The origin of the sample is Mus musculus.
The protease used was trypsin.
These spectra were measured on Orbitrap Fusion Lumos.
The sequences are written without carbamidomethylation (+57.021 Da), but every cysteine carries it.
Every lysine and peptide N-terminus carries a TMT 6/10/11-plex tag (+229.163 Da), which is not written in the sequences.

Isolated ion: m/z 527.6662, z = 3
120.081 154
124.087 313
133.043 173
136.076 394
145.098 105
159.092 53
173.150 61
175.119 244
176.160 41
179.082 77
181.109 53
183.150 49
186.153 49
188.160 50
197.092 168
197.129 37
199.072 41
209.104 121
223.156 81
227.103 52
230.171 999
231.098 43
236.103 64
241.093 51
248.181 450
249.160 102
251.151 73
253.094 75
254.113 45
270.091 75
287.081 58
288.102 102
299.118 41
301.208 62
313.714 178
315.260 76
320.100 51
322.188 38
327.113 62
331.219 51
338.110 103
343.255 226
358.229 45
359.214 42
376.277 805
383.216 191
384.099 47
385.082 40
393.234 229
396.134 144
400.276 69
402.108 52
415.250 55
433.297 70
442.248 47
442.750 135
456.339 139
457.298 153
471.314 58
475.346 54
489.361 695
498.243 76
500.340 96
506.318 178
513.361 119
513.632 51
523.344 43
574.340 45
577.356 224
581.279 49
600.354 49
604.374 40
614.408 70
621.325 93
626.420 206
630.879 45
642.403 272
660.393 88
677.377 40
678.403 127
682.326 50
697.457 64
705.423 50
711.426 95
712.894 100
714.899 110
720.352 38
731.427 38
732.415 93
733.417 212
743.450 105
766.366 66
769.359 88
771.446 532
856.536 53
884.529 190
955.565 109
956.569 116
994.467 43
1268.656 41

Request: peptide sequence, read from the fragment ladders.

The precursor's neutral mass is 1579.977 Da, given m/z 527.6662 and charge 3+.

y ladder from the C-terminus, baseline water + proton = 19.018:
y1 376.277: +357.259 = K(+229.16)
y2 489.361: +113.084 = L/I
y3 626.420: +137.059 = H
y4 697.457: +71.037 = A
MH+ exceeds the last y ion by 883.53, corresponding to an unread stretch

Reading the b ions from the N-terminus, with a proton (1.007) as the start:
b1 343.255: +342.248 = L/I with the terminal +229.16
b2 456.339: +113.084 = L/I
b3 513.361: +57.022 = G
b4 642.403: +129.042 = E
b5 771.446: +129.043 = E
b6 884.529: +113.083 = L/I
b7 955.565: +71.036 = A
How far from the last b ion to MH+ minus water? 607.41 = an unread stretch

Sequence matched: LIGEELAHLK (theoretical mass 1579.970 Da). The mass differences alone cannot distinguish L from I.

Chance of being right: 99%
What each peak is: cleaved tag (230.17) | y3^2 (313.71) | a1 (315.26) | int(LAH) (322.19) | b1 (343.26) | y1 (376.28) | b2 (456.34) | y2 (489.36) | b3 (513.36) | a4 (614.41) | y3 (626.42) | b4 (642.40) | y4 (697.46) | a5 (743.45) | b5 (771.45) | a6 (856.54) | b6 (884.53) | b7 (955.57) | b7 iso1 (956.57)
Probably mixed in: YLATASTM(ox)DHAR (3+, m/z 527.94): y1 (175.12) | y3 (383.22) | y4 (498.24) | b2 (506.32) | b3 (577.36) | b4 (678.40)